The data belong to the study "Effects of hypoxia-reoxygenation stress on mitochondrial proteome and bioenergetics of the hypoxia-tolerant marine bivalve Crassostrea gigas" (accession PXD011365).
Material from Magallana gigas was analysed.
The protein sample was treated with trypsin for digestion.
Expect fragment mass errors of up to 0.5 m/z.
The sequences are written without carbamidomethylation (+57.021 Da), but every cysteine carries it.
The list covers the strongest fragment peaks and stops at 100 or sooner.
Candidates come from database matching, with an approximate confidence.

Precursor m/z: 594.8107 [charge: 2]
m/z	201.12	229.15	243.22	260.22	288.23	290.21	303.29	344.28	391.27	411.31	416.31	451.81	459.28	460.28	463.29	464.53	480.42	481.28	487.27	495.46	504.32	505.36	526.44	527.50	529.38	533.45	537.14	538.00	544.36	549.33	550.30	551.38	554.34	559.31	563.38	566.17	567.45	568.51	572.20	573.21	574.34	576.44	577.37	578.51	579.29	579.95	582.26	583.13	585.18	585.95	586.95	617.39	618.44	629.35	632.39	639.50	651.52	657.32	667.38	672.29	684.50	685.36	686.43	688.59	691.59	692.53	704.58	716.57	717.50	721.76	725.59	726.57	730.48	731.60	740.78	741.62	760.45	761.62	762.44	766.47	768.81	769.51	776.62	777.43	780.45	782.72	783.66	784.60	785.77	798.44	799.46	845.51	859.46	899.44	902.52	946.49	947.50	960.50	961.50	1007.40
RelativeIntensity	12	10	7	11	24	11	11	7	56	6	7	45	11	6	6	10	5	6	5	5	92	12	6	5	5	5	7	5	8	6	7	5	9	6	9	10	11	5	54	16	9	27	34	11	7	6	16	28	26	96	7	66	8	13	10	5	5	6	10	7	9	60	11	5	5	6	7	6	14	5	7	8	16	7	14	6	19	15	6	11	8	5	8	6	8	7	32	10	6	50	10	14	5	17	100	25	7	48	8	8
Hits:
1) DLDDLLLTDR, near certain
Modified residues: none
Chemical formula: C50H85N13O20
Monoisotopic mass: 1187.6034 Da
Intensity explained: 46%
Cleavages seen: 7 of 9
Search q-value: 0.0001
Observed mass: 1187.607 Da
Order not shown by the fragments: D1-L2, D9-R10
Peaks accounted for: y2 (290.21); y3 (391.27); y4 (504.32); y5 (617.39); y6 (730.48); y7 (845.51); y8 (960.50); b2 (229.15); b3 (344.28); b4 (459.28); b5 (572.20); b6 (685.36); b7 (798.44); b8 (899.44); y4-NH3 (487.27); b5-H2O (554.34); b6-H2O (667.38); b7-H2O (780.45); a2 (201.12); prec-H2O 2+ (585.95); y4 isotope (505.36); b5 isotope (573.21); y5 isotope (618.44); b6 isotope (686.43); y6 isotope (731.60); b7 isotope (799.46); y8 isotope (961.50)